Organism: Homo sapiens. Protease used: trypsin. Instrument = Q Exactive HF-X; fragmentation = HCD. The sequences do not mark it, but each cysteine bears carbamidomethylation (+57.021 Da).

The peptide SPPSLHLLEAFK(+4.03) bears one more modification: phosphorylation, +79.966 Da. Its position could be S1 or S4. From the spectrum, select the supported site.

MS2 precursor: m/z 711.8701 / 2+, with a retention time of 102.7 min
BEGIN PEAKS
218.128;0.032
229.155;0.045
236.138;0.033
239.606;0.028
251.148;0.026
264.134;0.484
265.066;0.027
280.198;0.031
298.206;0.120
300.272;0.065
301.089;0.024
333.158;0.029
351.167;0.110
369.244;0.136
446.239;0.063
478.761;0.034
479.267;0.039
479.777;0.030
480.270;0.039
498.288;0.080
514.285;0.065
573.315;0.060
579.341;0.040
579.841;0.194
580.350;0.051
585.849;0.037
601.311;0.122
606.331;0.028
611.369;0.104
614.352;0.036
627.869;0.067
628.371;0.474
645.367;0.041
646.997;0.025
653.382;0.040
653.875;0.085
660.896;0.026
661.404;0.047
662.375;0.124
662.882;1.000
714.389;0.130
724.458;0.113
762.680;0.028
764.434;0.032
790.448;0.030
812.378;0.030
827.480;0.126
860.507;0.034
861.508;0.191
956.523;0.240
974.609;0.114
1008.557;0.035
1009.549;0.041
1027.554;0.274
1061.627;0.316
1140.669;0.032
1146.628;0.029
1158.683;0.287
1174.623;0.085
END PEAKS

The site is S1: S(+79.97)PPSLHLLEAFK(+4.03). The ion evidence from y11^2 at 628.371, y9 at 1061.627 and y10 at 1158.683 matches a modified S1 and not a modification on S4.

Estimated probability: 99%
Interpreted peaks:
mz,ion
298.206,y2
369.244,y3
498.288,y4
611.369,y5
724.458,y6
861.508,y7
974.609,y8
1061.627,y9
1158.683,y10
579.841,y10^2
628.371,y11^2
812.378,b7
280.198,y2-H2O
480.270,y4-H2O
1140.669,y10-H2O
264.134,b3-H3PO4
351.167,b4-H3PO4
601.311,b6-H3PO4
714.389,b7-H3PO4
827.480,b8-H3PO4
956.523,b9-H3PO4
478.761,b9-H3PO4^2
1027.554,b10-H3PO4
514.285,b10-H3PO4^2
1174.623,b11-H3PO4
662.882,p-H3PO4^2
251.148,LH internal
661.404,PSLHLL internal
479.267,b9-H3PO4^2 M+1